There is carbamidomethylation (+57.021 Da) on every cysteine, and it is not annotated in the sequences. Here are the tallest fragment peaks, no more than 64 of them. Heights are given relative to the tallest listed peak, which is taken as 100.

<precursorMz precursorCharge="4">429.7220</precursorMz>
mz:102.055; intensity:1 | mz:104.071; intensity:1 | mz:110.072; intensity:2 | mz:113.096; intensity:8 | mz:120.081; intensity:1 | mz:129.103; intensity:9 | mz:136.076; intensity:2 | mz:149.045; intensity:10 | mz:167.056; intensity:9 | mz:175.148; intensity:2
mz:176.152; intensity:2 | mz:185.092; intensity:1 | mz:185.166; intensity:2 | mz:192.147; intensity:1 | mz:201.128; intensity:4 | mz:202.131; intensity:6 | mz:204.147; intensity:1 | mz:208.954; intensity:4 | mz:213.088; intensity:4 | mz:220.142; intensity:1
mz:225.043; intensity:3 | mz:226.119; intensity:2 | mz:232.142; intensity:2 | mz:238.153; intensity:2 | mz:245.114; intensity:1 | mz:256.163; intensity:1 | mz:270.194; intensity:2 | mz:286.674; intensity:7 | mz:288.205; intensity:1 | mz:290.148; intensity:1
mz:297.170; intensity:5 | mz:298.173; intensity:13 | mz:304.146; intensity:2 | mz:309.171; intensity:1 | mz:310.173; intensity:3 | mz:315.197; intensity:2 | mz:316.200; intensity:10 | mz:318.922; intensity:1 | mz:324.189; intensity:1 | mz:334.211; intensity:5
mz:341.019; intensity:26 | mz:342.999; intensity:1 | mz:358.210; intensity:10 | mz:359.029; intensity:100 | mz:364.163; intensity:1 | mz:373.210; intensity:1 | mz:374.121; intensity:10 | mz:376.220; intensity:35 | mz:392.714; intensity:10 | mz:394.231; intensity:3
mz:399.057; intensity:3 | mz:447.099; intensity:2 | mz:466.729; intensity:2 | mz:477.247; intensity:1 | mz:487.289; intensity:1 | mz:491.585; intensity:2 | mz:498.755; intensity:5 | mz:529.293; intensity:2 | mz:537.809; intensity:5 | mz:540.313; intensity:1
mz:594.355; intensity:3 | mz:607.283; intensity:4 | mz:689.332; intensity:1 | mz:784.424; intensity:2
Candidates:
  DKPEHIPDPDAKKPE	90%
Mods: none; Calculated mass: 1714.8526 Da; Mass error: +3.7 ppm; Bond coverage: 7 of 14; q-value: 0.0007; Protein match: Calreticulin (CALR, P27797); Residues: 237-251; Organism: Homo sapiens; Residues whose order the peaks leave open: D1-K2, P3-H5, P7-D8, P9-D10, A11-K12, P14-E15
Annotation:
245.11: y2
373.21: y3
286.67: y5 2+
784.42: y7
392.71: y7 2+
498.76: y9 2+
491.59: y13 3+
607.28: b5
304.15: b5 2+
466.73: b8 2+
226.12: b2-H2O
102.06: immonium E
110.07: immonium H

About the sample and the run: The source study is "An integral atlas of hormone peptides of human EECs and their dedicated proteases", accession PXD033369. The biological material was derived from Homo sapiens. Sample details: genotype: wild type. The experiment did not involve protease digestion of the sample. Tandem mass spectra were obtained on Orbitrap Exploris 480.